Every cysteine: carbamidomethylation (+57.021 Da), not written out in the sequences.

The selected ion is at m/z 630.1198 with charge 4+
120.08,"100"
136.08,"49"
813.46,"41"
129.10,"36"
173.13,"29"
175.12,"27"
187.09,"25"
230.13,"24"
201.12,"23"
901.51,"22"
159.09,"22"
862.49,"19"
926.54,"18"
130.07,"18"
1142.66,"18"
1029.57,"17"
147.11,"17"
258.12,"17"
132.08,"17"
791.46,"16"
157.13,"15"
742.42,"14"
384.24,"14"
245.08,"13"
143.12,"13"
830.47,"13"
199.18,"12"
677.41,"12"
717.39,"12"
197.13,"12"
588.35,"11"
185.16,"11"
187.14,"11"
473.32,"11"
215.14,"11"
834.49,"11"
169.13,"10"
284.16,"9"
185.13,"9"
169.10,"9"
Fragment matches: 175.12 -> y_1 | 901.51 -> y_8 | 862.49 -> b_8 | 1142.66 -> y_10 | 1029.57 -> y_9 | 791.46 -> b_7 | 384.24 -> b_3 | 830.47 -> y_7 | 677.41 -> b_6 | 717.39 -> y_6 | 588.35 -> y_5 | 473.32 -> y_4 | 834.49 -> a_8
Likeliest peptide: LRNPPVNALSLTVLQALEDGLKR [99%]
Formula: C111H193N33O33
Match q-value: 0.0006
Protein match: Peroxisomal bifunctional enzyme (EHHADH, A0A8V1A248)
Position in protein: 16-38
Taxon: Gallus gallus
Residues the ladder does not order: L1-N3, P4-V6, L9-V13, G20-K22

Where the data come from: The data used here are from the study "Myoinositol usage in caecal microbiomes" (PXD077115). In terms of species, the sample is from Gallus gallus. Sample details: material: enrichment culture cell pellet from caecal digesta; treatment: 13C-labelled myo-inositol, 1 mM; dose: 1 mM; time: 8 hour incubation; medium: anaerobic minimal medium, 39 °C. The peptides come from proteins digested with trypsin. Acquired on Q Exactive HF with HCD.